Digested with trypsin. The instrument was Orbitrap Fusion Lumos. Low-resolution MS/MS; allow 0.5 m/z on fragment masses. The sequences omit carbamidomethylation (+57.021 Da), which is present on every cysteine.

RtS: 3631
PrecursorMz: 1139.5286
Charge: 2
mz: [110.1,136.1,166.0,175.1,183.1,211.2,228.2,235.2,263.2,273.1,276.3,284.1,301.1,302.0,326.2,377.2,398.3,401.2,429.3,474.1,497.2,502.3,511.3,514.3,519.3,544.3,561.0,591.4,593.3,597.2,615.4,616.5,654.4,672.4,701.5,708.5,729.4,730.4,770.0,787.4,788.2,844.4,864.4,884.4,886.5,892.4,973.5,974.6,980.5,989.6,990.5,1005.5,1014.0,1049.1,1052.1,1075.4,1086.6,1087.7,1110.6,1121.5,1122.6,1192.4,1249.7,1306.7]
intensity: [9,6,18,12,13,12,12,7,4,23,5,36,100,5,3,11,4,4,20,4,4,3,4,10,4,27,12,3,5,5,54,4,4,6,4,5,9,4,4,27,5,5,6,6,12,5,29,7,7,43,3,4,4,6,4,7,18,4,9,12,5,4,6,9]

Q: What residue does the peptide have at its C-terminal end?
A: R (arginine).

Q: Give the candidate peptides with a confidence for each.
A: YHPLW[Dioxidation]DQGYLSVGDTHTTR, probability 0.90

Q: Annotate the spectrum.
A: 110.1 -> Imm-H | 175.1 -> y1 | 273.1 -> a2 | 276.3 -> y2 | 284.1 -> b2-NH3 | 301.1 -> b2 | 377.2 -> y3 | 398.3 -> b3 | 497.2 -> y4-NH3 | 511.3 -> b4 | 514.3 -> y4 | 544.3 -> y10^2+ | 615.4 -> y5 | 616.5 -> y5 M+1 | 701.5 -> a5 | 729.4 -> b5 | 787.4 -> y7 | 788.2 -> y7 M+1 | 844.4 -> b6 | 884.4 -> y15^2+ | 886.5 -> y8 | 973.5 -> y9 | 974.6 -> y9 M+1 | 989.6 -> y17^2+ | 1086.6 -> y10 | 1087.7 -> y10 M+1 | 1192.4 -> b9 | 1249.7 -> y11 | 1306.7 -> y12

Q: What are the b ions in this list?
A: b2, b3, b4, b5, b6 and b9.

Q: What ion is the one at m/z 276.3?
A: m/z 276.3 represents y2, namely the last 2 residues (TR), charge 1+.